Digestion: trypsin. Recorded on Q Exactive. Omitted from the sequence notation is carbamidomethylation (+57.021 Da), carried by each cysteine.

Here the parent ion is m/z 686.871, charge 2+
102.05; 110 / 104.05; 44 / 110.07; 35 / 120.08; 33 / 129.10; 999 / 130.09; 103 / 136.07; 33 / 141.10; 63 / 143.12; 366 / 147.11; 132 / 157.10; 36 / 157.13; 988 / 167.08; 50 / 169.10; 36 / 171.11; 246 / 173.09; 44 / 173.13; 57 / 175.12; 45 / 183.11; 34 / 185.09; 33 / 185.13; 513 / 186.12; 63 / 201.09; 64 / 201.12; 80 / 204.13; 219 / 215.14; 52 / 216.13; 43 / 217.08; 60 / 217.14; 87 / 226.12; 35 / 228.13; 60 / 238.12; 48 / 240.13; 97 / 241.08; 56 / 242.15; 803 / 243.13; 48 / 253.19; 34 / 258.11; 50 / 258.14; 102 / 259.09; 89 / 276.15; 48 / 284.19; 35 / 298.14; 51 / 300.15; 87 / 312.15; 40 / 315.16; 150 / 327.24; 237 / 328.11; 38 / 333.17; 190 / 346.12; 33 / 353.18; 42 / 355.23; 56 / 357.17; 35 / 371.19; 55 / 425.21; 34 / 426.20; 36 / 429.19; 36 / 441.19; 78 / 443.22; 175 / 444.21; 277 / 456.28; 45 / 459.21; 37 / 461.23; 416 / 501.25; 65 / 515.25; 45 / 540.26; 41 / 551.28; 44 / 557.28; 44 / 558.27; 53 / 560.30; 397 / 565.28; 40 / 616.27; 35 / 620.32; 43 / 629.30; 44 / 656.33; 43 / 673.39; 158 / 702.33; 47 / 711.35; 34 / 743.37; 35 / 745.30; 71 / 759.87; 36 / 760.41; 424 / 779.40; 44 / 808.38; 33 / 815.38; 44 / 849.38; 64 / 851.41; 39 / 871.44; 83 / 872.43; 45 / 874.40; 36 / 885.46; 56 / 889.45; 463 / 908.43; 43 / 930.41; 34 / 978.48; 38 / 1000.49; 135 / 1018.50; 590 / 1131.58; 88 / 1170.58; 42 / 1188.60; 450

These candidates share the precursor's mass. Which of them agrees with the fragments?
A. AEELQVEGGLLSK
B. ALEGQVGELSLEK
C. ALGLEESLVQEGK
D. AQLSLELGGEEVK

C (ALGLEESLVQEGK). The matched b and y ions number 3 for A, 5 for B, 14 for C and 1 for D.

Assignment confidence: 0.99
Assignments:
| m/z | ion |
|---|---|
| 129.10 | y1-H2O |
| 157.13 | a2 |
| 242.15 | b3 |
| 1018.50 | y9 |
| 185.13 | b2 |
| 889.45 | y8 |
| 1188.60 | y11 |
| 760.41 | y7 |
| 461.23 | y4 |
| 560.30 | y5 |
| 143.12 | internal-LG-CO |
| 444.21 | y4-NH3 |
| 171.11 | internal-LG |
| 327.24 | a4 |
| 204.13 | y2 |
| 333.17 | y3 |
| 443.22 | y4-H2O |
| 673.39 | y6 |
| 315.16 | y3-H2O |
| 1000.49 | y9-H2O |
| 147.11 | y1 |
| 102.05 | immonium E |
| 130.09 | y1-NH3 |
| 259.09 | internal-EE |
| 1131.58 | y10 |
| 300.15 | internal-GLE |
| 871.44 | y8-H2O |
| 201.12 | internal-SL |
| 217.08 | internal-ES |
| 228.13 | internal-VQ |
| 173.13 | internal-SL-CO |
| 355.23 | b4 |
| 241.08 | internal-EE-H2O |
| 215.14 | internal-LE-CO |
| 258.11 | internal-QE |
| 243.13 | internal-LE |
| 872.43 | y8-NH3 |
| 557.28 | y10-H2O 2+ |
| 1170.58 | y11-H2O |
| 328.11 | internal-EES-H2O |
| 459.21 | internal-LEES |
| 429.19 | internal-GLEE |
| 284.19 | internal-LGL |
| 357.17 | internal-VQE |
| 183.11 | internal-SL-H2O |
| 346.12 | internal-EES |